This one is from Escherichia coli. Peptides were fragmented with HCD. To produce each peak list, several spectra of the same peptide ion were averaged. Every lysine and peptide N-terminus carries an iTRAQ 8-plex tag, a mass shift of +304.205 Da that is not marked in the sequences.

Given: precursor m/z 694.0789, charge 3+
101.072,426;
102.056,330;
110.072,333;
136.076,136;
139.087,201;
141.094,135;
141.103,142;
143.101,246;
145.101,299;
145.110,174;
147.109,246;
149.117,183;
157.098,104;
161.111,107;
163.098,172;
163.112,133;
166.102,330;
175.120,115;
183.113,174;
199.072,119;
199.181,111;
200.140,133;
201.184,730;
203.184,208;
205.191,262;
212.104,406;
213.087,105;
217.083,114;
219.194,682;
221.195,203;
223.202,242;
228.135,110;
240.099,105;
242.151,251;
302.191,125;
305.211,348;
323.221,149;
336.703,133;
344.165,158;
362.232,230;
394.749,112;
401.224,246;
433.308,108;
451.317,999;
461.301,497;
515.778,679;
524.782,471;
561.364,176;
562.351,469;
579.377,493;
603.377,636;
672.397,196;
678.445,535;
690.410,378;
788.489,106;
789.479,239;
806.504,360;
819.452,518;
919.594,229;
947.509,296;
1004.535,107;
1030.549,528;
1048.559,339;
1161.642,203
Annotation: {"y1": 451.317, "y2": 579.377, "y3": 678.445, "y4": 806.504, "y5": 919.594, "b1": 362.232, "b2": 461.301, "b4": 603.377, "b5": 690.410, "b6": 819.452, "b7": 947.509, "b8": 1048.559, "b9": 1161.642, "y2-18": 561.364, "y2-17": 562.351, "y4-18": 788.489, "y4-17": 789.479, "b5-18": 672.397, "b8-18": 1030.549, "a2": 433.308, "int(SE-18)": 199.072, "int(QV-28)": 200.140, "int(SE)": 217.083, "int(QV)": 228.135, "int(IQ)": 242.151, "Imm-Q": 101.072, "Imm-E": 102.056, "intact tag": 305.211}
Interpretation: GVAASEQTLIQVQK
Probability: 0.99
Lower-ranked matches: none found
Mods: only the fixed ones
Calculated monoisotopic mass: 2079.2149 Da
From protein: Protein translocase subunit SecD (secD, P0AG90)
Location: 42-55
Protein's organism: Escherichia coli